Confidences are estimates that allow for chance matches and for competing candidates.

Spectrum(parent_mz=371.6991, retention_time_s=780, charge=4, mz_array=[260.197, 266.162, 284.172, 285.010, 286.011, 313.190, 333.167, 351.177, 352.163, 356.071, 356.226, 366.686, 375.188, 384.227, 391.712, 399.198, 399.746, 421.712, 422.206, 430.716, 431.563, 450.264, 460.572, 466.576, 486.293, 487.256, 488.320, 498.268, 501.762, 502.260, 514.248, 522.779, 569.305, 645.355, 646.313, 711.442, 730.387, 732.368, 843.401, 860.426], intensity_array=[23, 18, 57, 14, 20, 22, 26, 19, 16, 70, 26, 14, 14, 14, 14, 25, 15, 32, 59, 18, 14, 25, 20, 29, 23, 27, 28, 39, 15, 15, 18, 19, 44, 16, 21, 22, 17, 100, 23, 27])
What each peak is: none
Best match: no confident match
Observed mass: 1482.767 Da

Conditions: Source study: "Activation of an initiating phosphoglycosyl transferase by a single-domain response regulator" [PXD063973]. Sample species: Myxococcus xanthus DK 1622. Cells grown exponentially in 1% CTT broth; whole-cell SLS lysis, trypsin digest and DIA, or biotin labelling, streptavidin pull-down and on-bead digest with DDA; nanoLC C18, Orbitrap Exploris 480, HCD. Sample conditions: strain: DK1622 background; material: cells. The sample was digested using trypsin. Fragment spectra were generated by HCD and measured on Orbitrap Exploris 480.